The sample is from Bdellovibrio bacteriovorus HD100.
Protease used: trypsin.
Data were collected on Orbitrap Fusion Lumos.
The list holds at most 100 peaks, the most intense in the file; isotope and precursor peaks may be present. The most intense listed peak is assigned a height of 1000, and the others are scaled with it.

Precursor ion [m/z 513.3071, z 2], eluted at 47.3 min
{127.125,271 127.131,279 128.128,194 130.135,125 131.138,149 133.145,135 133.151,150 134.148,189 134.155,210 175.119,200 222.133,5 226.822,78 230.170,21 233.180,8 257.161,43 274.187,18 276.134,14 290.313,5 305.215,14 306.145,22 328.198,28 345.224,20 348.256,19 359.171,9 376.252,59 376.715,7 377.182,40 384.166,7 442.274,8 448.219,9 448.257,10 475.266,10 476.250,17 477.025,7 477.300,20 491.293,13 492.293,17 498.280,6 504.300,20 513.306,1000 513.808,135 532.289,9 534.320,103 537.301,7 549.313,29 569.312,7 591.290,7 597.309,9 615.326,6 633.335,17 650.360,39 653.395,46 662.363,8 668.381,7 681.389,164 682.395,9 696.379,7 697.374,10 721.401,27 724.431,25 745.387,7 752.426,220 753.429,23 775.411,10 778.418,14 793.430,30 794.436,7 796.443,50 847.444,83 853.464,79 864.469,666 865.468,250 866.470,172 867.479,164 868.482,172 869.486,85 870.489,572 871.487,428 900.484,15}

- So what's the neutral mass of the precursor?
  Multiplying (m/z − 1.00728) by 2 gives a neutral mass of 1024.600 Da.

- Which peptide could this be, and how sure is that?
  {"(tmtpro)-ATGFAVR": "99%"}

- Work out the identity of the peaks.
  175.119 = y1, 274.187 = y2, 345.224 = y3, 492.293 = y4, 549.313 = y5, 650.360 = y6, 376.252 = b1, 477.300 = b2, 534.320 = b3, 681.389 = b4, 752.426 = b5, 257.161 = y2-17, 328.198 = y3-17, 475.266 = y4-17, 532.289 = y5-17, 633.335 = y6-17, 348.256 = a1, 653.395 = a4, 724.431 = a5, 504.300 = precursor-18^2, 513.306 = precursor^2, 276.134 = int GFA, 306.145 = int TGF, 377.182 = int TGFA, 305.215 = cleaved tag, 127.125 = tag reporter, 127.131 = tag reporter, 128.128 = tag reporter, 130.135 = tag reporter, 131.138 = tag reporter, 133.145 = tag reporter, 133.151 = tag reporter, 134.148 = tag reporter, 134.155 = tag reporter, 513.808 = precursor^2 isotope, 682.395 = b4 isotope, 753.429 = b5 isotope

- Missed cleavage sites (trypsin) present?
  No, none.

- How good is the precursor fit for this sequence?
  Compared with the calculated m/z (513.3068), the error amounts to +0.6 ppm.

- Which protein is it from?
  Large ribosomal subunit protein uL16 (rplP, Q6MJ21), residues 17 to 23.

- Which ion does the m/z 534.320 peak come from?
  The annotation at m/z 534.320 is b3, which stands for the first 3 residues (ATG), charge 1+.